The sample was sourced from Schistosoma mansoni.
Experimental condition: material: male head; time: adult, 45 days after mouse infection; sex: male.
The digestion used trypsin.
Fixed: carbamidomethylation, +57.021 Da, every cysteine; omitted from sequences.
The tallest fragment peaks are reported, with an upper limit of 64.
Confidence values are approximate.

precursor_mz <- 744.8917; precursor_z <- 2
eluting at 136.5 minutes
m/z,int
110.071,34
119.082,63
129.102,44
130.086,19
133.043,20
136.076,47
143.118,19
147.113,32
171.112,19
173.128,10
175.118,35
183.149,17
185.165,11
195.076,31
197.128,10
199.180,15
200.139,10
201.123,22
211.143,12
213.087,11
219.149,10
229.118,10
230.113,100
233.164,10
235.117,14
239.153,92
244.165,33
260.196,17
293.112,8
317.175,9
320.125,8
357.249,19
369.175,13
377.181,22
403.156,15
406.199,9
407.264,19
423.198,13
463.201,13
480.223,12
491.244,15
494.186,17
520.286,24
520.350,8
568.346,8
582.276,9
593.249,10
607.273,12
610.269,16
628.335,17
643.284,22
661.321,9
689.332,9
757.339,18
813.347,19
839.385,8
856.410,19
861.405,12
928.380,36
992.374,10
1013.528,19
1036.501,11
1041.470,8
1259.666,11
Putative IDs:
1. TQFVSNYEIFLK [99%]
Modifications: none
Calculated monoisotopic mass: 1487.7660 Da
Intensity explained: 29%
Backbone bonds with an ion: 7 of 11
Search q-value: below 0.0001
Protein match: TPR_REGION domain-containing protein (A0AA82MT47)
Location: 9-20
Neutral mass: 1487.769 Da
What each peak is: {"y1-H2O": 129.102, "y1-NH3": 130.086, "imm Y": 136.076, "y1": 147.113, "b2-NH3": 213.087, "b2": 230.113, "y2": 260.196, "b3": 377.181, "internal-YEI": 406.199, "y3": 407.264, "internal-SNYE": 494.186, "y4": 520.350, "y8": 1013.528, "y10": 1259.666}
Further peaks fit a co-eluting peptide: NNPHFFVLCIDSM[Oxidation]YSSMR, charge 3, m/z 745.33; its peaks: y1 175.118, b4 463.201, y4 480.223, b5 610.269, y5 643.284, b6 757.339, b7 856.410, y8 992.374